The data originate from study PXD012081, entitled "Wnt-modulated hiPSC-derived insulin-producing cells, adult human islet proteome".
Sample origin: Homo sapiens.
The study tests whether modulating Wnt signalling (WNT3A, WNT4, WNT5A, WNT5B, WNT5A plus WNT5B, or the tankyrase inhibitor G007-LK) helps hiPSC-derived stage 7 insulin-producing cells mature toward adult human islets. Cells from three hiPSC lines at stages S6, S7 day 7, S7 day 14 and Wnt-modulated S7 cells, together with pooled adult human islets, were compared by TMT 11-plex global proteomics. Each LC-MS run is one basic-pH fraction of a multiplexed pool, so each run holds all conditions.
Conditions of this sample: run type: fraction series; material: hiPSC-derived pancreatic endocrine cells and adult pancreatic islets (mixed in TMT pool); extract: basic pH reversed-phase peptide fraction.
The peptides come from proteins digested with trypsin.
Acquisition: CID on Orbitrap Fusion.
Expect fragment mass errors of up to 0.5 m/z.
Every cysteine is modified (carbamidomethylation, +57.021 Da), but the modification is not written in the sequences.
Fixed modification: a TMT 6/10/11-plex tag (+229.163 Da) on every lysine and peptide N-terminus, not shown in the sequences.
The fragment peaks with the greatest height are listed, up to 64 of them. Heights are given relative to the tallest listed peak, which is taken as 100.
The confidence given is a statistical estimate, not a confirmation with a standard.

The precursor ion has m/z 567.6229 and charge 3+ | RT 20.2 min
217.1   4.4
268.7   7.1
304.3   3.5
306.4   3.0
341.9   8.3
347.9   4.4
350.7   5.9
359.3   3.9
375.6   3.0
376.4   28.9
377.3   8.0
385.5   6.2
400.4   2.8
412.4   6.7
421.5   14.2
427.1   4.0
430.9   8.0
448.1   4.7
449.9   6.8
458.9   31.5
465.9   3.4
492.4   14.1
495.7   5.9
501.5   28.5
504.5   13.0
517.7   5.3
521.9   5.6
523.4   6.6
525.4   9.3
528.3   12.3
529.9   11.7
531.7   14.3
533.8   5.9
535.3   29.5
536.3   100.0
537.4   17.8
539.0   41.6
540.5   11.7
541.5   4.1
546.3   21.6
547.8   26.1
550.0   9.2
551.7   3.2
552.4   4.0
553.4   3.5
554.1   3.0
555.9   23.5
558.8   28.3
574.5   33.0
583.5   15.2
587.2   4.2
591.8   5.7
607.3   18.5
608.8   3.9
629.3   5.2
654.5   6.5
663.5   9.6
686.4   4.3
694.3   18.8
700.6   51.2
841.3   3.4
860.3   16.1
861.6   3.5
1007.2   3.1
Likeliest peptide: VAQTACM[+15.9949]SACK
Estimated confidence: 99%
Modifications: oxidation on M7 | Precursor mass error: +0.4 ppm | Share of listed intensity explained: 60% | Bonds covered: 9 of 10 | Order not fixed by the main ion series: V1-A2
Assigned peaks: 341.9 -> b(5)-18^2, 350.7 -> b(5)^2, 376.4 -> y(1), 377.3 -> y(1)+i, 400.4 -> b(2), 421.5 -> y(5)^2, 430.9 -> b(6)^2, 492.4 -> y(6)-18^2, 501.5 -> y(6)^2, 504.5 -> b(7)^2, 528.3 -> b(3), 536.3 -> y(2), 537.4 -> y(2)+i, 539.0 -> b(8)-18^2, 547.8 -> b(8)^2, 574.5 -> b(9)-18^2, 583.5 -> b(9)^2, 587.2 -> y(8)^2, 607.3 -> y(3), 629.3 -> b(4), 663.5 -> b(10)^2, 694.3 -> y(4), 700.6 -> b(5), 860.3 -> b(6)